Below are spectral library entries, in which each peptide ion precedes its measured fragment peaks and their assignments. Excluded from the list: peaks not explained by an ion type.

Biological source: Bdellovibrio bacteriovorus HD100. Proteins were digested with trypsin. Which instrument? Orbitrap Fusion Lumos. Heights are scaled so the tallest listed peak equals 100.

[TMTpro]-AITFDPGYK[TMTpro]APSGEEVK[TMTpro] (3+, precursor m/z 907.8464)
305.213 [13] = cleaved tag
348.256 [7] = a1
376.250 [37] = b1
451.318 [28] = y1
461.339 [4] = a2
489.334 [25] = b2
550.386 [11] = y2
590.380 [15] = b3
599.263 [2] = internal PSGEEV
679.428 [10] = y3
709.454 [3] = a4
737.451 [10] = b4
750.443 [11] = internal PGYK[TMTpro]
776.960 [8] = y9(2+)
801.460 [20] = b9(2+)
821.483 [18] = internal PGYK[TMTpro]A
836.979 [20] = b10(2+)
852.476 [100] = b5
865.489 [8] = y5
902.173 [5] = precursor-17(3+)
926.525 [4] = y12-18(2+)
935.529 [68] = y12(2+)
952.523 [6] = y6
1006.552 [5] = b7
1049.577 [54] = y7
1086.577 [5] = b15(2+)
1117.098 [4] = y15(2+)
1120.612 [18] = y8
1141.616 [5] = a8
1169.616 [4] = b8
1870.039 [6] = y12
Match probability: 99%

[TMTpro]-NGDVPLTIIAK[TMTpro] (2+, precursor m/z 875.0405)
305.214 [18] = cleaved tag
451.318 [52] = y1
522.354 [42] = y2
591.303 [100] = b3
635.438 [37] = y3
690.373 [81] = b4
900.506 [10] = b6
1001.553 [18] = b7
1059.707 [39] = y7
1114.643 [16] = b8
1158.772 [16] = y8
1227.724 [12] = b9
Match probability: 99%

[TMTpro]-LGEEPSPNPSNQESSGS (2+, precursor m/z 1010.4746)
145.061 [4] = y2-18
185.093 [3] = internal PS
212.103 [6] = internal PN
243.109 [7] = internal NQ
258.108 [7] = internal QE
299.135 [7] = internal SPN
305.214 [3] = cleaved tag
319.125 [3] = y4-18
337.136 [3] = y4
372.151 [4] = internal NQE
390.303 [5] = a1
396.188 [5] = internal PSPN
418.298 [32] = b1
427.194 [12] = internal PSNQ
459.182 [4] = internal SNQE
475.320 [9] = b2
510.230 [3] = internal PNPSN
556.236 [17] = internal PSNQE
576.224 [4] = y6-18
576.366 [5] = a3
594.237 [5] = y6
604.362 [35] = b3
638.289 [4] = internal PNPSNQ
643.269 [4] = internal PSNQES
705.409 [13] = a4
733.405 [100] = b4
830.458 [10] = b5
874.354 [6] = y9-18
875.338 [7] = y9-17
889.498 [13] = a6
892.363 [26] = y9
899.481 [19] = b6-18
917.488 [73] = b6
1100.594 [14] = a8
1103.466 [6] = y11
1110.574 [9] = b8-18
1111.562 [5] = b8-17
1128.583 [91] = b8
1287.546 [5] = y13
1312.675 [5] = b10
1408.699 [4] = b11-18
1426.711 [8] = b11
Match probability: 99%

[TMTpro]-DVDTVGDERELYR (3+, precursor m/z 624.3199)
175.119 [22] = y1
305.215 [3] = cleaved tag
321.154 [3] = y2-17
338.182 [5] = y2
368.708 [16] = y5(2+)
420.241 [17] = b1
424.223 [6] = y6-18(2+)
433.229 [100] = y6(2+)
451.265 [11] = y3
519.308 [10] = b2
528.278 [3] = internal EREL
562.294 [3] = y4-18
568.789 [6] = y9(2+)
580.311 [11] = y4
618.315 [8] = precursor-18(3+)
619.311 [64] = y10(2+)
634.335 [32] = b3
710.842 [4] = b10(2+)
717.367 [7] = b4-18
719.379 [4] = y5-17
726.359 [42] = y12(2+)
735.381 [16] = b4
767.392 [4] = b11(2+)
848.424 [11] = y6-17
865.444 [12] = y6
963.453 [5] = y7-17
1006.500 [18] = b7
1020.470 [24] = y8-17
1119.539 [5] = y9-17
1335.620 [6] = y11-17
Match probability: 99%